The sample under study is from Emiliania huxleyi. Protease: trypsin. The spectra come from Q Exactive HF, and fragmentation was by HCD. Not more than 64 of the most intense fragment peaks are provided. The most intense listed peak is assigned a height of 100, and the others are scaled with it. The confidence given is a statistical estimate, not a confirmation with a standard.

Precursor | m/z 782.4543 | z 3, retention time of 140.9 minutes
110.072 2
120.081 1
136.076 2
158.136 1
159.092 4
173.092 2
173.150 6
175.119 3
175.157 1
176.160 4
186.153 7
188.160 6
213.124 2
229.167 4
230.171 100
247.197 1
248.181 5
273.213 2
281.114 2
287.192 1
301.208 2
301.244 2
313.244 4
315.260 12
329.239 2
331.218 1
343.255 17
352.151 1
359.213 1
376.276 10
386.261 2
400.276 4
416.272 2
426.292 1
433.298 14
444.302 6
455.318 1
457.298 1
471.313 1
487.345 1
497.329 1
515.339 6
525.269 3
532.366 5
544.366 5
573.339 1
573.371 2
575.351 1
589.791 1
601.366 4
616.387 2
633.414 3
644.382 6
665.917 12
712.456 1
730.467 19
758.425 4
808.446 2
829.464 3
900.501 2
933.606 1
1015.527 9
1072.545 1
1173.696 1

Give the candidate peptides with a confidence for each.
[+229.1629]-ITAENAADGWK[+229.1629]PTVGK[+229.1629] (99%)

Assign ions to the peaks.
tag ion = 230.171, y5 = 730.467, b1 = 343.255, y2 = 433.298, a1 = 315.260, y8++ = 665.917, y1 = 376.276, b8 = 1015.527, b2 = 444.302, b4 = 644.382, b3 = 515.339, y3 = 532.366, y6++ = 544.366, imm. W = 159.092, int. GWK[+229.1629] = 601.366, b5 = 758.425, b6 = 829.464, y4 = 633.414, b11++ = 808.446, b7 = 900.501, y2-NH3 = 416.272, int. TA = 173.092, y4-NH3 = 616.387, b2-H2O = 426.292, a3 = 487.345, b9 = 1072.545, b3-H2O = 497.329, int. K[+229.1629]P = 455.318, y5-H2O = 712.456

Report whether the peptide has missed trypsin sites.
None were missed.

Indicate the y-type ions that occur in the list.
y1, y2, y3, y4, y5, y6 and y8.

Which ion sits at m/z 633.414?
The peak at m/z 633.414 belongs to y4, i.e. the last 4 residues (TVGK), charge 1+.

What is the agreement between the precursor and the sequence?
Compared with the calculated m/z (782.4526), the error amounts to +2.2 ppm.